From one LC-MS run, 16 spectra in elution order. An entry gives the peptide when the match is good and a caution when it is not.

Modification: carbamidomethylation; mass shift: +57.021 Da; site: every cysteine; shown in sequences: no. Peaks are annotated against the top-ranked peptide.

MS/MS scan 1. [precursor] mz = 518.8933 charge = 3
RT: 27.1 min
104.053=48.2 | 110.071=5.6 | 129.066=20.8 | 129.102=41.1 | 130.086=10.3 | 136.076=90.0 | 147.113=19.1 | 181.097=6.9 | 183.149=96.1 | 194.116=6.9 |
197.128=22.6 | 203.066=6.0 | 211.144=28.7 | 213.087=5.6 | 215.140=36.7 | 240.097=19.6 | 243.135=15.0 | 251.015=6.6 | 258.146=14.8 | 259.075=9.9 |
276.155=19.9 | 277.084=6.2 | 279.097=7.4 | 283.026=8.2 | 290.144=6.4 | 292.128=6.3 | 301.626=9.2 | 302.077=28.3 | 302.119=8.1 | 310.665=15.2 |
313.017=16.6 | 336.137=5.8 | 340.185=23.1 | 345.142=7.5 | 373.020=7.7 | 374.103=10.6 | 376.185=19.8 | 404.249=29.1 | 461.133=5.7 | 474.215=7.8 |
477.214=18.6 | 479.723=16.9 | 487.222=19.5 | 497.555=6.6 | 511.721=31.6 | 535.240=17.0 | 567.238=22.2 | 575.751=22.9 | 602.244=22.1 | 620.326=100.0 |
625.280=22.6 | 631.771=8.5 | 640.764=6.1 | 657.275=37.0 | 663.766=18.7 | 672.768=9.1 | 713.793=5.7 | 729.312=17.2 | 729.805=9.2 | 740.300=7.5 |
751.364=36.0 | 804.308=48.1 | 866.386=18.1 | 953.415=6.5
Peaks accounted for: 147.113 [y1+] | 276.155 [y2+] | 404.249 [y3+] | 620.326 [y5+] | 310.665 [y5++] | 751.364 [y6+] | 376.185 [y6++] | 866.386 [y7+] | 953.415 [y8+] | 477.214 [y8++] | 672.768 [y11++] | 729.312 [y12++] | 211.144 [b2+] | 340.185 [b3+] | 487.222 [b4+] | 602.244 [b5+] | 804.308 [b7+] | 129.102 [y1-H2O+] | 130.086 [y1-NH3+] | 258.146 [y2-H2O+] | 194.116 [y3-NH3++] | 640.764 [y11-CH4SO++] | 663.766 [y11-H2O++] | 625.280 [b6-CH4SO+] | 183.149 [a2+] | 203.066 [internal DS] | 215.140 [internal IE-CO] | 243.135 [internal IE] | 259.075 [internal EM(ox)-H2O] | 277.084 [internal EM(ox)] | 474.215 [internal TDKE] | 104.053 [immonium M]
ID: PIEM(ox)DSDMTDKEK
Assignment confidence: 90%
Other contenders: none
Mods: oxidation on M4; Precursor mass error: -0.5 ppm

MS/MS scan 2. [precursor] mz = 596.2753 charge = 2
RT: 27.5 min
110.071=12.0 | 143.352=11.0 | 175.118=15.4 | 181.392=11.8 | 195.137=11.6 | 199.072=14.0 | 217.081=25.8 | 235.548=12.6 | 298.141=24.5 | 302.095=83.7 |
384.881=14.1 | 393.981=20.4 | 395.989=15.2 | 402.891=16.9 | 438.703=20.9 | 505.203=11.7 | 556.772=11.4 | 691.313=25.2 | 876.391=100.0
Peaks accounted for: 175.118 [y1+] | 691.313 [y5+] | 876.391 [y7+] | 438.703 [y7++] | 217.081 [b2+] | 199.072 [b2-H2O+] | 298.141 [b3-H2O+] | 110.071 [immonium H]
ID: DTVGQYESHR
Assignment confidence: 80%
Other contenders: none

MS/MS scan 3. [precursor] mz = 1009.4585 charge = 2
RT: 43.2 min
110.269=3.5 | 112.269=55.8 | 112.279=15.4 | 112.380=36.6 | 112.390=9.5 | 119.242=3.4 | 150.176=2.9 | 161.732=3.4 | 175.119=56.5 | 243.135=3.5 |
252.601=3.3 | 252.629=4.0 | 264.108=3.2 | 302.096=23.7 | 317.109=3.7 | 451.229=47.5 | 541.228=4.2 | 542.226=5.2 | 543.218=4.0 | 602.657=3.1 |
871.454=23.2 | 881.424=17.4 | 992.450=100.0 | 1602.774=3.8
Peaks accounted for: no ion series assigned
ID: no peptide assigned

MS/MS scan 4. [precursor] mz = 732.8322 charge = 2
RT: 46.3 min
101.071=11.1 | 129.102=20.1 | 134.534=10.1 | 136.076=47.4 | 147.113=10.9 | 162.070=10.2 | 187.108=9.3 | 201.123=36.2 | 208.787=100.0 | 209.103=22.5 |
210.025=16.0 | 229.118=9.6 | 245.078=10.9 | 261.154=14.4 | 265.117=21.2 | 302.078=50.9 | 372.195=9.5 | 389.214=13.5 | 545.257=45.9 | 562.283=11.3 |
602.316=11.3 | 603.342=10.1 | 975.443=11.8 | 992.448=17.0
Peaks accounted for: 147.113 [y1+] | 261.154 [y2+] | 389.214 [y3+] | 602.316 [y5+] | 992.448 [y8+] | 229.118 [b2+] | 129.102 [y1-H2O+] | 372.195 [y3-NH3+] | 975.443 [y8-NH3+] | 201.123 [a2+] | 101.071 [immonium Q]
ID: EVDEQMMNVQNK
Assignment confidence: 85%
Other contenders: none
Mods: none; Precursor mass error: +7.8 ppm; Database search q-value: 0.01

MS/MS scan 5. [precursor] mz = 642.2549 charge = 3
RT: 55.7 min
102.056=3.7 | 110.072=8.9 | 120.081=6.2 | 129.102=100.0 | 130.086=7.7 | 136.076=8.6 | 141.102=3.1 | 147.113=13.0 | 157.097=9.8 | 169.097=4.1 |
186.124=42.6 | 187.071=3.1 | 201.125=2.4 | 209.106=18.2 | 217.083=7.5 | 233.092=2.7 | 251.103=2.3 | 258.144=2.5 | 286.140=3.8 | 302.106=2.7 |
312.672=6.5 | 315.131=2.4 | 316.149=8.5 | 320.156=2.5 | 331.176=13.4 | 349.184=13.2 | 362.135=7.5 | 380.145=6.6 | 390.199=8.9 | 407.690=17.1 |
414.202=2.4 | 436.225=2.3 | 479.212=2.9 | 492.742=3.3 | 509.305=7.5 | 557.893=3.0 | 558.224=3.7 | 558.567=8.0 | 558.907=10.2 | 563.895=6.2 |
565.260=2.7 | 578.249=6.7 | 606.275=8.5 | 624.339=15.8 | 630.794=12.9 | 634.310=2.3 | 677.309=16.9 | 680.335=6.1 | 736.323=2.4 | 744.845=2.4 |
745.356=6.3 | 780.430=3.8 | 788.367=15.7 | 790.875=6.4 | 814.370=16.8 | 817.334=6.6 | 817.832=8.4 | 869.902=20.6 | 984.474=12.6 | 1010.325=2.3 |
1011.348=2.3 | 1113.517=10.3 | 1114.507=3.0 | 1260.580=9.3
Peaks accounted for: no ion series assigned
ID: not identified
Some peaks fit a peptide that may have been co-isolated: GKYSEVFEGIHATDNEK/3 at m/z 641.97, with 147.113 [y1+] | 186.124 [b2+] | 390.199 [y3+] | 565.260 [b5+] | 606.275 [y5+] | 677.309 [y6+] | 814.370 [y7+] | 984.474 [y9+] | 1113.517 [y10+] | 1260.580 [y11+]

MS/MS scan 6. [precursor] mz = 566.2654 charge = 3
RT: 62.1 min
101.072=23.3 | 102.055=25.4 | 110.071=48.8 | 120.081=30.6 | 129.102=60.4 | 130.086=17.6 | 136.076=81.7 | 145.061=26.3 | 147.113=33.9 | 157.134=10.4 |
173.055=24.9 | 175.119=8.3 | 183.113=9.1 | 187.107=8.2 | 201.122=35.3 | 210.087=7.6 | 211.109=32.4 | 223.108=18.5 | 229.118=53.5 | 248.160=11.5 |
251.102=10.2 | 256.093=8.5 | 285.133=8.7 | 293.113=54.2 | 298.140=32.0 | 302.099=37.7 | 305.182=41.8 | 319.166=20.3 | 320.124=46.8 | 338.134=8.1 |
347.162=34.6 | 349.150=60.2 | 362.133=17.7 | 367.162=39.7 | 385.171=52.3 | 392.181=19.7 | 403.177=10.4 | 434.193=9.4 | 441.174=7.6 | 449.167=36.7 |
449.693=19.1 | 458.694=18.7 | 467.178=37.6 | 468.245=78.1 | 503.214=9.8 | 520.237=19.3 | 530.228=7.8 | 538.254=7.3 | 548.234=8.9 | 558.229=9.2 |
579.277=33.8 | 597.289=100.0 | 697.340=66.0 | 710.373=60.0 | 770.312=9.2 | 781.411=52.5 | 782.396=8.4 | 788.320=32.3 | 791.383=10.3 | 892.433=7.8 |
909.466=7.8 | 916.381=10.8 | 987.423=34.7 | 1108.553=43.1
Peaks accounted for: no ion series assigned
ID: unidentified

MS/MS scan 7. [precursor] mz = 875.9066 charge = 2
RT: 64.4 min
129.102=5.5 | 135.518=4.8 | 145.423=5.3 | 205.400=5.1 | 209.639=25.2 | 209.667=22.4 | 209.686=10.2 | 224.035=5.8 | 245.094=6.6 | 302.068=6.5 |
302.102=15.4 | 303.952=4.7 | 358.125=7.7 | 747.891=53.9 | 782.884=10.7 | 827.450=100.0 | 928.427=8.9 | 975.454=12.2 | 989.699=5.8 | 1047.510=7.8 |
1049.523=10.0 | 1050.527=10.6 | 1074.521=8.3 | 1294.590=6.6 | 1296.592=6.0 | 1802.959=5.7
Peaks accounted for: no ion series assigned
ID: unassigned

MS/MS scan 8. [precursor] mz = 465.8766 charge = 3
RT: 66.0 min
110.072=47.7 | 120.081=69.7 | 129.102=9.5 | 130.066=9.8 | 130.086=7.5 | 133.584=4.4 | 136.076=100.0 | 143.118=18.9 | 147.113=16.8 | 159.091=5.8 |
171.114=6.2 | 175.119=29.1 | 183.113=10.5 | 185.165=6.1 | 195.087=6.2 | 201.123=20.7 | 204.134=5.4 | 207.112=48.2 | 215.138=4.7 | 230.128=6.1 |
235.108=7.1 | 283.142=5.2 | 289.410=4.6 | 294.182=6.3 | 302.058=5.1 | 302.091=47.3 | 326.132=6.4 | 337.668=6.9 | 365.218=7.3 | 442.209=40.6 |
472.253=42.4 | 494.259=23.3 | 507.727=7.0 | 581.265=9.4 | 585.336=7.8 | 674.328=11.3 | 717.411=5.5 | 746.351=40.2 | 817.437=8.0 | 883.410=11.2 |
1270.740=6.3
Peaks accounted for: no ion series assigned
ID: none found

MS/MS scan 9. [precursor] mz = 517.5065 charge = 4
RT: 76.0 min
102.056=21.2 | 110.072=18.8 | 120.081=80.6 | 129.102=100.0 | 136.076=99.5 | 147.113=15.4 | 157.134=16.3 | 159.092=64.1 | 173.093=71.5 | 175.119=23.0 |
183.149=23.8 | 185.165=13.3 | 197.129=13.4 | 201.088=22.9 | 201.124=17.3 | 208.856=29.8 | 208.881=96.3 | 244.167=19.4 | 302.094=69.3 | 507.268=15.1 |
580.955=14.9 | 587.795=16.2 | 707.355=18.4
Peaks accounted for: no ion series assigned
ID: unidentified

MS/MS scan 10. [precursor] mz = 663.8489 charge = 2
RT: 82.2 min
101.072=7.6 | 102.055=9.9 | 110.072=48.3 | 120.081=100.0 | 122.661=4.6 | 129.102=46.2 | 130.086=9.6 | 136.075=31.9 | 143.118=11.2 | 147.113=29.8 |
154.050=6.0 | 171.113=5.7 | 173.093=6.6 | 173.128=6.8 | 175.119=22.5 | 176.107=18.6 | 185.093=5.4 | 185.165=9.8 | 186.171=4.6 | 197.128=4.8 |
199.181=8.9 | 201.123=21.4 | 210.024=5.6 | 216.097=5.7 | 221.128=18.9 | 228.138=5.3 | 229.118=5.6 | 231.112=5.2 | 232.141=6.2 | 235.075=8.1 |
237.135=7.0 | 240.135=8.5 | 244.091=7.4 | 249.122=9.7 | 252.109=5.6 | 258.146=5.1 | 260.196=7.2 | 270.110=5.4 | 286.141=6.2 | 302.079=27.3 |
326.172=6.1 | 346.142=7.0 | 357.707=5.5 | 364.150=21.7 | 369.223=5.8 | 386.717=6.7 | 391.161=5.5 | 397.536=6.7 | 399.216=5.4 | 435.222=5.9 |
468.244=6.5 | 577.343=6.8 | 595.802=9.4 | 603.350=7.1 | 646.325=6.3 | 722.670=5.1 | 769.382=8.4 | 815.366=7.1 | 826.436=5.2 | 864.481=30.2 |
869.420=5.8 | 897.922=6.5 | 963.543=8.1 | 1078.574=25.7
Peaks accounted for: 147.113 [y1+] | 260.196 [y2+] | 864.481 [y7+] | 963.543 [y8+] | 1078.574 [y9+] | 249.122 [b2+] | 364.150 [b3+] | 129.102 [y1-H2O+] | 130.086 [y1-NH3+] | 231.112 [b2-H2O+] | 346.142 [b3-H2O+] | 221.128 [a2+] | 101.072 [immonium Q] | 102.055 [immonium E] | 120.081 [immonium F] | 136.075 [immonium Y]
ID: FTDVYAQLELK
Assignment confidence: 80%
Other contenders: none

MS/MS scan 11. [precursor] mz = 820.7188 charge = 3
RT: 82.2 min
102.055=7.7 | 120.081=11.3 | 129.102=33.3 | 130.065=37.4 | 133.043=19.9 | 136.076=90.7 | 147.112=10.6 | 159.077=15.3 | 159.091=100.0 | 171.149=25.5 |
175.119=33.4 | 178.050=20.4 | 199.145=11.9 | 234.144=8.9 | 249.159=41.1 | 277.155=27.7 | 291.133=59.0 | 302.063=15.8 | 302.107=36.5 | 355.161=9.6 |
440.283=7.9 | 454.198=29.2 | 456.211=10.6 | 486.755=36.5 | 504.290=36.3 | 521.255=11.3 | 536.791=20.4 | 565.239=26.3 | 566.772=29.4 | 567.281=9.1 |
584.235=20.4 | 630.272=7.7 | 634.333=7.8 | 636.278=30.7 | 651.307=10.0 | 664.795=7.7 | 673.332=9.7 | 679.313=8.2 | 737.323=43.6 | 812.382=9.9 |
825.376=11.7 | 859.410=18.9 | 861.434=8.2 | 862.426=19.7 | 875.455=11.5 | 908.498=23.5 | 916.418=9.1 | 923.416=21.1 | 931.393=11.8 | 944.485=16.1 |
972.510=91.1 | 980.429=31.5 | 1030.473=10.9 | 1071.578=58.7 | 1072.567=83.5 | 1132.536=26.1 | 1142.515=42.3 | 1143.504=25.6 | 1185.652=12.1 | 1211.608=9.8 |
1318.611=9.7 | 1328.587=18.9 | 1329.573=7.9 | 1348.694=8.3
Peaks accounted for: 147.112 [y1+] | 504.290 [y4+] | 875.455 [y7+] | 972.510 [y8+] | 486.755 [y8++] | 1132.536 [y9+] | 566.772 [y9++] | 1318.611 [y10+] | 1142.515 [b12+] | 1328.587 [b13+] | 664.795 [b13++] | 129.102 [y1-H2O+] | 440.283 [y4-CH4SO+] | 651.307 [y10-NH3++] | 102.055 [immonium E] | 133.043 [immonium C(cam)] | 136.076 [immonium Y] | 159.091 [immonium W]
ID: KVYGGDGGSYSAWCPEELPM(ox)LK
Assignment confidence: 80%
Other contenders: none

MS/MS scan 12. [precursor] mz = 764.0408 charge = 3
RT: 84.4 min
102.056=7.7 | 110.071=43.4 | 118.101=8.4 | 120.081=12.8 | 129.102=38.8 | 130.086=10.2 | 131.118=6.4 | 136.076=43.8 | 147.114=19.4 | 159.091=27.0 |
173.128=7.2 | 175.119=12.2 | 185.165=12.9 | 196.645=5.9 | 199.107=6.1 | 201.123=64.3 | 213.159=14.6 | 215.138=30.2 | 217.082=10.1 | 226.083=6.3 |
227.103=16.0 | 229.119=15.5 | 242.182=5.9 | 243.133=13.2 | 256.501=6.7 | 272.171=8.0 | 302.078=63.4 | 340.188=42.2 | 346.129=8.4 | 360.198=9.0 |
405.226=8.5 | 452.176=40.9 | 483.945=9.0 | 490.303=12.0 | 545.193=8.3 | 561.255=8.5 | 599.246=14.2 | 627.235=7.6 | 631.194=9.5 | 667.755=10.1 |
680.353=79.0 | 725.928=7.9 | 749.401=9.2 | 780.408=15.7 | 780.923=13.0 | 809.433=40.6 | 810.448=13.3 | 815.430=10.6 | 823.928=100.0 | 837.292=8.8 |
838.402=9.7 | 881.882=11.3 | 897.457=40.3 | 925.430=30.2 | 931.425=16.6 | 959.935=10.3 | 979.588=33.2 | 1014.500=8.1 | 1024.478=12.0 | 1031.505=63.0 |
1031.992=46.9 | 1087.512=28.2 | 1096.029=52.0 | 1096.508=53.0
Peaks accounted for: no ion series assigned
ID: unidentified

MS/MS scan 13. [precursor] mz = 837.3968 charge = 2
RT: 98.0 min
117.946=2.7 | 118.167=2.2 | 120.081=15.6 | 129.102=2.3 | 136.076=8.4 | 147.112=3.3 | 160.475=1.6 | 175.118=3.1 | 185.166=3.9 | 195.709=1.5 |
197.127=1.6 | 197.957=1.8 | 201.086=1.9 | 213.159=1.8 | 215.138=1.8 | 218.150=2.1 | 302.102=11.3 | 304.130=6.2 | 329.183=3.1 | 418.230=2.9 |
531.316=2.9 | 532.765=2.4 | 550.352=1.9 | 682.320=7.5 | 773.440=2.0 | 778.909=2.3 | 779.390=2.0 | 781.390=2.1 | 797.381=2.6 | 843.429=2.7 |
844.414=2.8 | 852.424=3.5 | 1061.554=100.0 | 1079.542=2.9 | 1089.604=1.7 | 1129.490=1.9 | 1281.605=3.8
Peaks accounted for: 147.112 [y1+] | 682.320 [y5+] | 781.390 [y6+] | 852.424 [y7+] | 1079.542 [y9+] | 1281.605 [y11+] | 129.102 [y1-H2O+] | 1061.554 [y9-H2O+] | 304.130 [b3-H2O+] | 120.081 [immonium F]
ID: SSFADSNLAVFDSWK
Assignment confidence: 85%
Other contenders: none
Mods: none; Precursor mass error: +3.4 ppm; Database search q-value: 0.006

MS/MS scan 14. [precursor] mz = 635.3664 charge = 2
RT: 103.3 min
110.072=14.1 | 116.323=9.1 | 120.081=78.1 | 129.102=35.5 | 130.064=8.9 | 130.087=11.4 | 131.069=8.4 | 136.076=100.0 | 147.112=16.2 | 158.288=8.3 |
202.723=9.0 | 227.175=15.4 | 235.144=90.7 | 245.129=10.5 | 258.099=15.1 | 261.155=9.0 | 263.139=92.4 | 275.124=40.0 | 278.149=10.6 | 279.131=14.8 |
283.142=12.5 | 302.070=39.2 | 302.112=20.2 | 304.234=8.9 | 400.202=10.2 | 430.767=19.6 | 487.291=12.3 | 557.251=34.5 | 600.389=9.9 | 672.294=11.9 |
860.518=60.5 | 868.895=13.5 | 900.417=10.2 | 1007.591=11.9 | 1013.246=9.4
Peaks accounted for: 147.112 [y1+] | 261.155 [y2+] | 860.518 [y7+] | 430.767 [y7++] | 1007.591 [y8+] | 263.139 [b2+] | 129.102 [y1-H2O+] | 130.087 [y1-NH3+] | 245.129 [b2-H2O+] | 235.144 [a2+] | 227.175 [internal LL] | 487.291 [internal PYLL] | 120.081 [immonium F] | 136.076 [immonium Y]
ID: VYFPYLLINK
Assignment confidence: 70%
Other contenders: none

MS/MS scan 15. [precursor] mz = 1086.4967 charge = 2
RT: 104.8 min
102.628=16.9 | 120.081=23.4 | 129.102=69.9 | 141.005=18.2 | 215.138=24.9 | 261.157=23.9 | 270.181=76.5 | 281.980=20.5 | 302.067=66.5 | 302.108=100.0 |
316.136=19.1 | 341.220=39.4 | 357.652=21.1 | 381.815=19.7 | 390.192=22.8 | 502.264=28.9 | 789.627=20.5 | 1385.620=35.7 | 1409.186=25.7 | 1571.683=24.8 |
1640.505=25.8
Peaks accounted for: no ion series assigned
ID: not identified

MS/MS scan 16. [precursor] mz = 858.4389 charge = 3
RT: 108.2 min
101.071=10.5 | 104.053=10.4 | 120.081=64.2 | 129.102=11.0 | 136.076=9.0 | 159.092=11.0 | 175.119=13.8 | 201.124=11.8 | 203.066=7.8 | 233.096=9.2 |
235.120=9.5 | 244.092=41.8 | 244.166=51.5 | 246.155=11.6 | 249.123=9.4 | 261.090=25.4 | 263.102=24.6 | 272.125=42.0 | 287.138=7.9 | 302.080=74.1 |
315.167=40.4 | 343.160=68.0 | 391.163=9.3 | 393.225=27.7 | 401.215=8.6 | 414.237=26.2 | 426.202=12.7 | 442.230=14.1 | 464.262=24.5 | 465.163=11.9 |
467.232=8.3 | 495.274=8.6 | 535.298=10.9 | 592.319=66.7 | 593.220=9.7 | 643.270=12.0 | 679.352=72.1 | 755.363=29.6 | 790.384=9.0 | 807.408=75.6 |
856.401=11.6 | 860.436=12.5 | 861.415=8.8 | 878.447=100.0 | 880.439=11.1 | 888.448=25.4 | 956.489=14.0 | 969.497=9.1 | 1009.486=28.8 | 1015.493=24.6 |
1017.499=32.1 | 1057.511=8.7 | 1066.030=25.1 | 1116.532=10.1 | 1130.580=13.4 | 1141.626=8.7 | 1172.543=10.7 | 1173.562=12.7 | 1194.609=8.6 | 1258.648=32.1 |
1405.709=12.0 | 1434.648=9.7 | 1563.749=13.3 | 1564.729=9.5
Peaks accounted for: no ion series assigned
ID: unknown
Some peaks fit a peptide that may have been co-isolated: MEPHFLTVSDFDQM(ox)AQSGAAFAR/3 at m/z 858.06, with 175.119 [y1+] | 246.155 [y2+] | 261.090 [b2+] | 393.225 [y3+] | 464.262 [y4+] | 535.298 [y5+] | 592.319 [y6+] | 679.352 [y7+] | 807.408 [y8+] | 856.401 [b7+] | 878.447 [y9+]

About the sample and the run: The sample material stems from Arabidopsis thaliana. Conditions of this sample: strain: Columbia-0; genotype: wild type. The proteins had been digested by trypsin. Fragmentation was carried out by HCD, with Q Exactive HF as the instrument.